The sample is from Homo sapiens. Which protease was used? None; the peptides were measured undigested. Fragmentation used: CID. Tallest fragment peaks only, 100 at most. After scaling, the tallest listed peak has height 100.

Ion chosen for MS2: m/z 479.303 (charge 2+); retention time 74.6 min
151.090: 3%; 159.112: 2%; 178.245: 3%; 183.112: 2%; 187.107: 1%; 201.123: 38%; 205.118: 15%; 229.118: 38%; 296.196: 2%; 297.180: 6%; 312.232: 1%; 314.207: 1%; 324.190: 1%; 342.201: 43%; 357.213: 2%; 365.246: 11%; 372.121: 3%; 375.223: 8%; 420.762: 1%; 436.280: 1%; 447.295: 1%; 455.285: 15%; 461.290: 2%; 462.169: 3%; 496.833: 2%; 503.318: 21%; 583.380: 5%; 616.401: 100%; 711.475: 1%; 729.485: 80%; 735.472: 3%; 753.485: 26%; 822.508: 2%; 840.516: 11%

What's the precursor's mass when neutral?
First m/z − 1.00728, then × 2: 956.591 Da.

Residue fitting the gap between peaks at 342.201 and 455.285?
Measured gap 113.084 versus residue mass 113.084: a match to leucine or isoleucine (L/I).

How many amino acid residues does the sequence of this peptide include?
It contains 9 residues.

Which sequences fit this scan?
DLIIKGISV 0.99

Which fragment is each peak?
187.11 y2-H2O
201.12 a2
205.12 y2
229.12 b2
314.21 a3
324.19 b3-H2O
342.20 b3
357.21 y4-H2O
365.25 y7²⁺
375.22 y4
420.76 b8²⁺
455.29 b4
503.32 y5
583.38 b5
616.40 y6
711.48 y7-H2O
729.49 y7
735.47 b7-H2O
753.49 b7
822.51 b8-H2O
840.52 b8

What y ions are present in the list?
y2, y4, y5, y6 and y7.

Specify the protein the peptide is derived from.
TAR DNA-binding protein 43 (TARDBP, Q13148), residues 247 to 255.

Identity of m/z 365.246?
The peak at m/z 365.246 is y7²⁺: the last 7 residues (IIKGISV), charge 2+.